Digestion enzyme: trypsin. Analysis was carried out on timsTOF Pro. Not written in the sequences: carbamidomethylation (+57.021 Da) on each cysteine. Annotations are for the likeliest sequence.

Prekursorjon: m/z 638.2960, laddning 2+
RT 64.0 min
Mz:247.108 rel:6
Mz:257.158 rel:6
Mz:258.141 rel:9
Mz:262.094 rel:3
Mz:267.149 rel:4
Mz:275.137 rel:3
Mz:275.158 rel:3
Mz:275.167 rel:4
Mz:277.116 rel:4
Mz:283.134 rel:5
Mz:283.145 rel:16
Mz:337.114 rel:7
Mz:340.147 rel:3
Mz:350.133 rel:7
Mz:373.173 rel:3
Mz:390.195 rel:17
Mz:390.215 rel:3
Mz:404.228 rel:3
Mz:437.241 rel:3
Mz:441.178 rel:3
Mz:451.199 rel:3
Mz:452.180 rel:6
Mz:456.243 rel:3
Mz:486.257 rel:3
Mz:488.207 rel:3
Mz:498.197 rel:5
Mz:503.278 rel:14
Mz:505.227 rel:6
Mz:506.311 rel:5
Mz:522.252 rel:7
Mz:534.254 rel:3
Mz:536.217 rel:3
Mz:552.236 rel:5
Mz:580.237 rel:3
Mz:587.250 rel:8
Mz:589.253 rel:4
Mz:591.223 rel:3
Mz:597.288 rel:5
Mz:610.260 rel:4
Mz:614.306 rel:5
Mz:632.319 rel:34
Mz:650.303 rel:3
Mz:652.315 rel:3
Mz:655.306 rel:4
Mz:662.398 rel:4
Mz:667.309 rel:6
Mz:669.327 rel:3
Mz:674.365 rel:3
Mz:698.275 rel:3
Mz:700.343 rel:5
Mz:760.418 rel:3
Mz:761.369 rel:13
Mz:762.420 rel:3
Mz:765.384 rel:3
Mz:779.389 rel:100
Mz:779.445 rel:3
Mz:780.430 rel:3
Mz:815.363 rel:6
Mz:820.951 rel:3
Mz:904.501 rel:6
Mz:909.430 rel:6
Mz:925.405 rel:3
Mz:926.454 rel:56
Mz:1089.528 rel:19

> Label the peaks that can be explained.
275.167 y2 +QK | 390.195 y3 +D | 503.278 y4 +L | 632.319 y5 +E | 779.389 y6 +F | 926.454 y7 +F | 350.133 b3 +GEY | 257.158 y2-H2O | 258.141 y2-NH3 | 373.173 y3-NH3 | 486.257 y4-NH3 | 614.306 y5-H2O | 761.369 y6-H2O | 909.430 y7-NH3 | 277.116 int FE | 505.227 int FELD | 587.250 int EYFF

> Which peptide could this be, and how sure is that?
GEYFFELDQK [0.99]

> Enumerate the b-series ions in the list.
b3.

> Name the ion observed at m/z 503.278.
The peak at m/z 503.278 is y4: the last 4 residues (LDQK), charge 1+.

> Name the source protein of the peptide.
Vitronectin a (vtna, A0A8C9YRG2, Sander lucioperca), residues 211 to 220.